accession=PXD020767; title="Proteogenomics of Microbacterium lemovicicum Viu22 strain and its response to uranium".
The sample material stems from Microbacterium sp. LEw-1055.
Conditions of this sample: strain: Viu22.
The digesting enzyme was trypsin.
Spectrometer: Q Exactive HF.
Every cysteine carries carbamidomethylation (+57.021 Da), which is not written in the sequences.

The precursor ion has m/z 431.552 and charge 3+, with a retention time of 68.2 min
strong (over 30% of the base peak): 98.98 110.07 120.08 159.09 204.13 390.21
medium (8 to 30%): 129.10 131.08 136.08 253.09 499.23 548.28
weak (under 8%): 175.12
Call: FVHDFVSAWGK, 0.90
Modified residues: none; Monoisotopic mass: 1291.6350 Da; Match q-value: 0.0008; Residues whose order the peaks leave open: F1-D4, F5-V6, S7-A8, G10-K11
Identified fragments: 110.07 = imm H; 120.08 = imm F; 129.10 = y1-H2O; 159.09 = imm W; 204.13 = y2; 253.09 = int HD; 390.21 = y3; 499.23 = b4; 548.28 = y5